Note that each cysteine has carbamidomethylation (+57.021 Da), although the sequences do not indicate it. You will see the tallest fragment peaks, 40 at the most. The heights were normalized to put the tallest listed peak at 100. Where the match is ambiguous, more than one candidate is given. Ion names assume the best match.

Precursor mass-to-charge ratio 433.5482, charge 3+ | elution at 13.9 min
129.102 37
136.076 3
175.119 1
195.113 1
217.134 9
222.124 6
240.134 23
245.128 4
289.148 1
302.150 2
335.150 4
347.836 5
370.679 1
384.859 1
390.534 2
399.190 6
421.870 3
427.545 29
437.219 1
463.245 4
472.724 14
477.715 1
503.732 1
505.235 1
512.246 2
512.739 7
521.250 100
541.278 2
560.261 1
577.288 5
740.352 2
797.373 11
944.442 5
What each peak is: 175.119 = y1 +R, 335.150 = y2 +C, 463.245 = y3 +K, 577.288 = y4 +N, 289.148 = y4²⁺, 740.352 = y5 +Y, 370.679 = y5²⁺, 797.373 = y6 +G, 399.190 = y6²⁺, 944.442 = y7 +F, 472.724 = y7²⁺, 521.250 = y8²⁺ +P, 347.836 = y8³⁺, 390.534 = y9³⁺ +K, 560.261 = y4-NH3, 512.739 = y8-NH3²⁺, 240.134 = b2-H2O, 541.278 = b5-H2O, 427.545 = prec-H2O³⁺, 217.134 = internal PF-CO, 245.128 = internal PF, 302.150 = internal PFG, 136.076 = immonium Y
Candidate: EKPFGYNKCR
Match probability: 99%
PTMs: only the fixed ones
Molecular formula: C57H87N17O16S
Precursor error: -0.7 ppm
Measured neutral mass: 1297.623 Da

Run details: Recorded for this sample: run type: standard. The experiment used HCD for fragmentation. No biological sample was used; the peptides were synthesised.